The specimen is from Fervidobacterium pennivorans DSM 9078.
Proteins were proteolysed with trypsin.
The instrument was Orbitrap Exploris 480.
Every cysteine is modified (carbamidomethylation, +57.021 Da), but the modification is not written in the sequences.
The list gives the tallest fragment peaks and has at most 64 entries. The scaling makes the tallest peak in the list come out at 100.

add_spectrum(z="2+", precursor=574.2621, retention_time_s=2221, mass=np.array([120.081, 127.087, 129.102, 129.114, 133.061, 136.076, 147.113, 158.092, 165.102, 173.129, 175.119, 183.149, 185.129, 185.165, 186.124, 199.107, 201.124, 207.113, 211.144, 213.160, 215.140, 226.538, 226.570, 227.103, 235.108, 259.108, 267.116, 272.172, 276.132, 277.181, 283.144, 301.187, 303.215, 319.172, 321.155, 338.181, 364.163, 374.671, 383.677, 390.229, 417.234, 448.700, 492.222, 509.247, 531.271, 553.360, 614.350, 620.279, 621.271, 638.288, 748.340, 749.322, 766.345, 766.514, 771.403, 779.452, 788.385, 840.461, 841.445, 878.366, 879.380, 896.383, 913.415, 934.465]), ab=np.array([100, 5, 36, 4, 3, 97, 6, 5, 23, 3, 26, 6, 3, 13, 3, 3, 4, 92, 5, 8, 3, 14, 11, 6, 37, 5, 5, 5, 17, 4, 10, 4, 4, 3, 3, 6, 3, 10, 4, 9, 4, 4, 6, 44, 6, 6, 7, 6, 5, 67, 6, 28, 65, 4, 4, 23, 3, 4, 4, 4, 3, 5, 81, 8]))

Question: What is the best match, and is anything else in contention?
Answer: AYFQEGNYR - 99%

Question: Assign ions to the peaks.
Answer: 120.081 [Imm-F]; 129.114 [Imm-R]; 136.076 [Imm-Y]; 158.092 [y1-NH3]; 175.119 [y1]; 207.113 [a2]; 235.108 [b2]; 276.132 [FQ internal]; 321.155 [y2-NH3]; 338.181 [y2]; 364.163 [b3-H2O]; 374.671 [y6-H2O^2+]; 383.677 [y6^2+]; 448.700 [y7-NH3^2+]; 492.222 [b4-H2O]; 509.247 [y4]; 620.279 [y5-H2O]; 621.271 [b5-H2O]; 638.288 [y5]; 748.340 [y6-H2O]; 749.322 [y6-NH3]; 766.345 [y6]; 896.383 [y7-NH3]; 913.415 [y7]

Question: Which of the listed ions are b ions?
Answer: b2.

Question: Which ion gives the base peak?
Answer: What appears at m/z 120.081 is Imm-F, namely the immonium ion of phenylalanine.

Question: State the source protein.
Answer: Yip1 domain-containing protein (Ferpe_0444, H9UAP1), residues 400 to 408.